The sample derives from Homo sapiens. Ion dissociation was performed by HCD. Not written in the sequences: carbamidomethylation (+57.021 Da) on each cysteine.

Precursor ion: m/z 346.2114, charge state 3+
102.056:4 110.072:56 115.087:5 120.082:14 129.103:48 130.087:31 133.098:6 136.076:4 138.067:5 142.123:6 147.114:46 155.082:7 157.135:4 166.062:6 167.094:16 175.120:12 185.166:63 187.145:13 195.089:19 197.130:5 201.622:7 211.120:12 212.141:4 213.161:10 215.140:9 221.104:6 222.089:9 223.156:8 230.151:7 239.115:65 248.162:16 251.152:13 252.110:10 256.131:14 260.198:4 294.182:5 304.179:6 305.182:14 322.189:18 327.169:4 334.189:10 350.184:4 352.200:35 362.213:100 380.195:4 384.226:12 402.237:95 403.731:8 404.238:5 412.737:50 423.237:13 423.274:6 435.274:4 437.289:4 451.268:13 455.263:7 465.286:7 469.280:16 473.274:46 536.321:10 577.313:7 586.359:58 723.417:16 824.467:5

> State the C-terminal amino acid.
Lysine, i.e. K.

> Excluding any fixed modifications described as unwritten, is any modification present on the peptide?
No reportable modification.

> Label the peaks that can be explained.
y(1) at 147.114; y(2) at 248.162; y(3) at 305.182; y(4) at 402.237; y(4)(2+) at 201.622; y(5) at 473.274; y(6) at 586.359; y(7) at 723.417; y(7)(2+) at 362.213; y(8) at 824.467; y(8)(2+) at 412.737; y(9)(2+) at 469.280; b(2) at 213.161; b(4) at 451.268; y(1)-18 at 129.103; y(1)-17 at 130.087; y(2)-18 at 230.151; y(4)-18 at 384.226; y(5)-18 at 455.263; y(8)-18(2+) at 403.731; a(2) at 185.166; a(4) at 423.274; internal-PG at 155.082; internal-IT-28 at 187.145; internal-IT-18 at 197.130; internal-TH-28 at 211.120; internal-IT at 215.140; internal-TH-18 at 221.104; internal-HL-28 at 223.156; internal-TH at 239.115; internal-HL at 251.152; internal-PGT at 256.131; internal-HLA at 322.189; internal-APGT at 327.169; internal-ITH-18 at 334.189; internal-ITH at 352.200; internal-THLA at 423.237; internal-ITHL at 465.286; immonium H at 110.072

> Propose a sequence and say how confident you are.
VITHLAPGTK
Confidence in the match: 99%

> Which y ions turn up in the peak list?
y1, y2, y3, y4, y5, y6, y7, y8 and y9.

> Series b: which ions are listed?
b2 and b4.